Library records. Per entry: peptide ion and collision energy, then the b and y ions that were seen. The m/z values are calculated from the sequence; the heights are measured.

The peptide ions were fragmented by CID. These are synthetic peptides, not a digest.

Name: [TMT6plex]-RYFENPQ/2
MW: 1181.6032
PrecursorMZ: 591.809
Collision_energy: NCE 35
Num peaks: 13
244.129 46 y2
358.172 11 y3
386.271 8 b1
413.226 36 b4++
470.248 100 b5++
487.215 2 y4
518.774 74 b6++
549.335 16 b2
634.283 3 y5
696.403 6 b3
797.346 1 y6
825.446 31 b4
939.489 56 b5

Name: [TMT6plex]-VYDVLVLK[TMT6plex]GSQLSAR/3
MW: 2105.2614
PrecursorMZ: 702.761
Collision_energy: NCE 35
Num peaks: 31
329.239 12 b1
331.185 2 y6++
333.188 3 y3
359.696 4 y7++
446.272 3 y4
492.302 8 b2
538.325 6 y8++
574.331 8 y5
594.867 19 y9++
607.329 70 b3
644.401 19 y10++
661.363 9 y6
694.950 6 b8++
706.397 14 b4
718.384 26 y7
723.460 11 b9++
750.477 100 y12++
766.976 14 b10++
807.991 24 y13++
819.481 29 b5
831.006 20 b11++
887.548 18 b12++
889.522 58 y14++
918.550 18 b6
931.064 9 b13++
966.582 26 b14++
1031.634 8 b7
1075.642 10 y8
1188.726 8 y9
1287.795 3 y10
1400.879 1 y11

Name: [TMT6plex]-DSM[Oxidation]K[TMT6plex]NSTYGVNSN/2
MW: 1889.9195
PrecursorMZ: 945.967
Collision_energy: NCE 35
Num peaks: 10
345.197 23 b1
701.358 46 b8++
729.869 46 b9++
779.403 100 b10++
836.424 46 b11++
879.940 38 b12++
1050.565 8 b5
1238.645 15 b7
1401.708 8 b8
1546.737 15 y12

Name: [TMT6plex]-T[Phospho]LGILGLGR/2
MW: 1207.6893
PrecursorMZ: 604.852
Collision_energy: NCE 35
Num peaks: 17
175.119 6 y1
232.140 9 y2
343.221 3 y7++
345.224 7 y3
402.246 30 y4
411.184 33 b1
515.330 33 y5
524.268 8 b2
581.290 12 b3
628.414 12 y6
685.436 51 y7
694.374 32 b4
798.520 100 y8
807.458 24 b5
864.479 10 b6
977.563 13 b7
1034.585 8 b8

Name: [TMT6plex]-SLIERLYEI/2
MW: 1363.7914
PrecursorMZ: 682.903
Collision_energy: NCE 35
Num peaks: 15
317.202 17 b1
414.761 49 b5++
430.286 23 b2
471.303 17 b6++
543.370 40 b3
552.834 26 b7++
617.356 100 b8++
672.413 26 b4
693.393 31 y5
822.436 14 y6
828.514 3 b5
935.520 20 y7
941.598 3 b6
1048.604 17 y8
1104.661 6 b7

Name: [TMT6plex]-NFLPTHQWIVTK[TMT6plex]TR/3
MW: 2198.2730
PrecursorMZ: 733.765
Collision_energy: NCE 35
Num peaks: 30
317.216 2 y3++
344.213 11 b1
367.740 3 y4++
417.274 1 y5++
470.266 9 b6++
473.816 13 y6++
491.282 18 b2
534.295 39 b7++
566.856 5 y7++
604.366 37 b3
627.335 21 b8++
630.885 10 y8++
633.424 11 y3
683.877 15 b9++
699.414 26 y9++
701.418 100 b4
749.938 2 y10++
798.465 43 y11++
802.466 15 b5
833.541 23 y5
855.007 9 y12++
928.541 20 y13++
939.525 8 b6
946.625 22 y6
962.564 4 b12++
1013.088 19 b13++
1067.583 2 b7
1132.704 19 y7
1260.763 7 y8
1595.922 2 y11

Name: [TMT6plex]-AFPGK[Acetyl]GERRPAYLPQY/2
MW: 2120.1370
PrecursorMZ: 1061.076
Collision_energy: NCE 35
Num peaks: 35
301.207 7 b1
407.193 22 y3
448.276 50 b2
520.277 4 y4
545.328 2 b3
557.814 8 b8++
582.320 2 y9++
602.350 5 b4
635.865 5 b9++
675.352 2 y11++
683.340 4 y5
684.391 5 b10++
719.909 8 b11++
754.377 2 y6
760.404 11 y12++
772.456 22 b5
788.915 8 y13++
801.441 30 b12++
829.477 24 b6
837.442 46 y14++
851.430 16 y7
857.983 28 b13++
906.510 7 b14++
910.976 12 y15++
958.520 100 b7
970.539 77 b15++
1007.531 33 y8
1114.621 14 b8
1163.632 91 y9
1270.722 19 b9
1292.675 2 y10
1349.696 4 y11
1438.812 5 b11
1576.823 1 y13
1673.876 9 y14

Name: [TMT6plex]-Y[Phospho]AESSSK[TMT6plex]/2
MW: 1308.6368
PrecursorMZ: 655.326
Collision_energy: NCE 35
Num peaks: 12
376.276 14 y1
463.308 6 y2
473.200 9 b1
544.237 6 b2
550.340 6 y3
637.372 100 y4
673.280 11 b3
760.312 3 b4
766.414 5 y5
837.452 9 y6
847.344 2 b5
934.376 2 b6

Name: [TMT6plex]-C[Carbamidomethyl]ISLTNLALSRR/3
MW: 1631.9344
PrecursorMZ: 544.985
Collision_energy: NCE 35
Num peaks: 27
175.119 15 y1
266.172 3 y4++
301.690 7 y5++
331.220 2 y2
358.232 12 y6++
390.201 10 b1
415.254 7 y7++
418.252 10 y3
465.778 6 y8++
503.285 16 b2
522.320 7 y9++
531.336 23 y4
565.836 11 y10++
590.317 18 b3
602.373 18 y5
622.378 18 y11++
703.401 28 b4
715.457 5 y6
729.919 100 b11++
804.449 10 b5
829.500 3 y7
918.492 28 b6
930.548 2 y8
1031.576 3 b7
1102.613 4 b8
1215.697 1 b9
1302.729 1 b10

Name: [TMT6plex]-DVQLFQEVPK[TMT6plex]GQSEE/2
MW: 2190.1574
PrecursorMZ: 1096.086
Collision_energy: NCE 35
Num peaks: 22
345.197 7 b1
444.266 7 b2
572.324 25 b3
685.408 24 b4
821.982 15 b10++
832.477 26 b5
850.493 6 b11++
874.457 1 y13++
906.473 5 y6
914.522 17 b12++
958.038 9 b13++
960.535 29 b6
1003.526 100 y7
1022.559 26 b14++
1102.594 9 y8
1188.646 51 b8
1231.637 12 y9
1359.695 10 y10
1506.764 14 y11
1619.848 6 y12
1747.906 3 y13
1846.975 3 y14